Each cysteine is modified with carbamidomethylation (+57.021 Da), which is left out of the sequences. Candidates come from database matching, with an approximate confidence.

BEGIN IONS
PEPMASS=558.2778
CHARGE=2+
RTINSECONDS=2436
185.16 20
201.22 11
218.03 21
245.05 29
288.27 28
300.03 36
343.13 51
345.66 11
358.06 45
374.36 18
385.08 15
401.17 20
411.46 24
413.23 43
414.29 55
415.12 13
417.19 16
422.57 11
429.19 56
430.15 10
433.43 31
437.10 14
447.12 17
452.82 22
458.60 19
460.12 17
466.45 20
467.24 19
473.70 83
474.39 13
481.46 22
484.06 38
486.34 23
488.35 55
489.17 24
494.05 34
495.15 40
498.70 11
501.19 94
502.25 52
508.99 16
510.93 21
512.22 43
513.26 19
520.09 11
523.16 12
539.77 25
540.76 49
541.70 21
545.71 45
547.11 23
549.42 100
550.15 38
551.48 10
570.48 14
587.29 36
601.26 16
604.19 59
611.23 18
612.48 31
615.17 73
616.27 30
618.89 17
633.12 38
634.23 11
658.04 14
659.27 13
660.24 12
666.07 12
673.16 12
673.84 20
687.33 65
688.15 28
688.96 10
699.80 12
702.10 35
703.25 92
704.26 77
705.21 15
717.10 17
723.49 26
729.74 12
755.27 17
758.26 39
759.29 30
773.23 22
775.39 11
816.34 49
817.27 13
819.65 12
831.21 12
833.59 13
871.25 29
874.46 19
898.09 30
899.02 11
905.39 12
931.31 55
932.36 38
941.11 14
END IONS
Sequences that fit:
1) DEIAWSAPAR - confident, 99%
Modified residues: none
Formula: C49H74N14O16
Bond coverage: 6 of 9
Measured neutral mass: 1114.541 Da
What each peak is: y3 343.13 | y4 414.29 | y5 501.19 | y6 687.33 | y7 758.26 | b2 245.05 | b3 358.06 | b4 429.19 | b5 615.17 | b7 773.23 | b7-H2O 755.27 | a4 401.17 | parent-H2O^2 549.42 | y4 isotope 415.12 | b4 isotope 430.15 | b5 isotope 616.27 | y6 isotope 688.15

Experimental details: Proteins were proteolysed with trypsin. Fragmentation was carried out by CID. The fragment scans are low resolution (about ±0.5 m/z).